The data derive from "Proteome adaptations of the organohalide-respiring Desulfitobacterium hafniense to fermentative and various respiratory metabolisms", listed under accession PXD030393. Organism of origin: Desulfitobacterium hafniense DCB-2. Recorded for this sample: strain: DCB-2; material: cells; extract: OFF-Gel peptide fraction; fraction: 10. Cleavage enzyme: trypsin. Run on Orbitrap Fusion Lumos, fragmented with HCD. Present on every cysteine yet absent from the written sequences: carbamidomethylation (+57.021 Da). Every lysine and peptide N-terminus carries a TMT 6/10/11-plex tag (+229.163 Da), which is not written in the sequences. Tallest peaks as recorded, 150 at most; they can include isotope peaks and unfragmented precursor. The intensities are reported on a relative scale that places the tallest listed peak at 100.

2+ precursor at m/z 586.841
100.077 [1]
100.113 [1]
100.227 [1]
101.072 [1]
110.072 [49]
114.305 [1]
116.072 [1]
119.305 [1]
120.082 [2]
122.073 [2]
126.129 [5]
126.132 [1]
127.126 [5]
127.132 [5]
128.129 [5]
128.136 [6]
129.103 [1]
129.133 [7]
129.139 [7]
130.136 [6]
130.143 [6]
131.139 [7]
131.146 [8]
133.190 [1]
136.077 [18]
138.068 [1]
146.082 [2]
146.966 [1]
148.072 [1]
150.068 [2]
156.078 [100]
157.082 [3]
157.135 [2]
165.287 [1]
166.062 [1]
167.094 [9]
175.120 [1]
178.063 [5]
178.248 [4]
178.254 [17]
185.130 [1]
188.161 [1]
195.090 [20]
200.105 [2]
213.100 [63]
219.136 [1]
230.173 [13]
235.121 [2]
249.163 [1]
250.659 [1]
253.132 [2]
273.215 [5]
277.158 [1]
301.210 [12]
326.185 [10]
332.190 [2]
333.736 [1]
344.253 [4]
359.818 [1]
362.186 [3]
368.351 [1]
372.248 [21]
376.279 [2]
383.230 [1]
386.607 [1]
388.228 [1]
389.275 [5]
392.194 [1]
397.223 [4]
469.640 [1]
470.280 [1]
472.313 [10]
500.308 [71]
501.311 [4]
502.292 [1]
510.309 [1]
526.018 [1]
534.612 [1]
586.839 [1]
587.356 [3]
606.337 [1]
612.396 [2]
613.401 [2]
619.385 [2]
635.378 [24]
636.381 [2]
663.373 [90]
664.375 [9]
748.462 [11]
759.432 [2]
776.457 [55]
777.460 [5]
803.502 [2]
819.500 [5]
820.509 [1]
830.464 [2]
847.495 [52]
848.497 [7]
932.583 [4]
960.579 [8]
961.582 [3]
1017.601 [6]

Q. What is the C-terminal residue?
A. Histidine (H).

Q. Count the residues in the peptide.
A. 9 residues long.

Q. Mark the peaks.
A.
101.072,imm Q
110.072,imm H
126.129,tag reporter
126.132,tag reporter
127.126,tag reporter
127.132,tag reporter
128.129,tag reporter
128.136,tag reporter
129.133,tag reporter
129.139,tag reporter
130.136,tag reporter
130.143,tag reporter
131.139,tag reporter
131.146,tag reporter
136.077,imm Y
138.068,y1-18
156.078,y1
157.082,y1 M+1
157.135,IA-28 internal
185.130,IA internal
195.090,y2-18
200.105,AQ internal
213.100,y2
230.173,cleaved tag
249.163,YI-28 internal
273.215,a1
277.158,YI internal
301.210,b1
326.185,y3
344.253,a2
372.248,b2
397.223,y4
472.313,a3
500.308,b3
501.311,b3 M+1
510.309,y5
586.839,precursor(2+)
635.378,a4
636.381,a4 M+1
663.373,b4
664.375,b4 M+1
748.462,a5
759.432,b5-17
776.457,b5
777.460,b5 M+1
819.500,a6
820.509,a6 M+1
830.464,b6-17
847.495,b6
848.497,b6 M+1
932.583,a7
960.579,b7
961.582,b7 M+1
1017.601,b8

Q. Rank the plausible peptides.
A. AAQYIALGH (confidence 99%)

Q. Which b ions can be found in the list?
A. b1, b2, b3, b4, b5, b6, b7 and b8.

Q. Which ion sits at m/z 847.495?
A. What appears at m/z 847.495 is b6, namely the first 6 residues (AAQYIA), charge 1+.

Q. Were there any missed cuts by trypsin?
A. Zero.